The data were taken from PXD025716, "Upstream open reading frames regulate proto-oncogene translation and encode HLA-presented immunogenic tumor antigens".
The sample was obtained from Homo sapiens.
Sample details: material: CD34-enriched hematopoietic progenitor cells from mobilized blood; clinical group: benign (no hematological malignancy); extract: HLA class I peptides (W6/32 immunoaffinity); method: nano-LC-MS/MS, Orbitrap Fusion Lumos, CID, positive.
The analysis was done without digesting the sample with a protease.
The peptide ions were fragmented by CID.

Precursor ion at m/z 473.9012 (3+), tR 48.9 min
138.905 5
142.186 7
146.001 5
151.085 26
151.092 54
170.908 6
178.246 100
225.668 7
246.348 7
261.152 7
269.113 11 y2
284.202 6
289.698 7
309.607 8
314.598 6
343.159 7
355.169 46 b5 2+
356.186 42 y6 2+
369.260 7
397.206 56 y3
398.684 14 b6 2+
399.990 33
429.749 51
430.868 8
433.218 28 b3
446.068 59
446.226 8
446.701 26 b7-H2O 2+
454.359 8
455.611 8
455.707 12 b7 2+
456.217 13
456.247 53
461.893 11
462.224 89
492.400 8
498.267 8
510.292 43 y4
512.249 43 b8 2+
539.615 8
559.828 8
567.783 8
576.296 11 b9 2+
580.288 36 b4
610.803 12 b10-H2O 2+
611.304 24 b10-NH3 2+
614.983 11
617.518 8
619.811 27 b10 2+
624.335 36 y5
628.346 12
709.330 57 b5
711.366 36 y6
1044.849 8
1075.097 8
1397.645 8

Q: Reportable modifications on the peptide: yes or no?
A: No, there is none to report.

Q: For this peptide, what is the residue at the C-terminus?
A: It is tyrosine (Y).

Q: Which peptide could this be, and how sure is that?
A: REFFESNIKSY
Posterior probability: 99%
Runners-up: n/a

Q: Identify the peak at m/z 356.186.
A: The peak at m/z 356.186 is the ion y6 2+, which here means the last 6 residues (SNIKSY), charge 2+.

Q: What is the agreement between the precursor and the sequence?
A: From the calculated m/z, 473.9016, an error of -0.9 ppm follows.

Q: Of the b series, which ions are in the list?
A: b3, b4, b5, b6, b7, b8, b9 and b10.

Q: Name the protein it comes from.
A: Tetraspanin-14 (TSPAN14, Q8NG11), residues 124 to 134.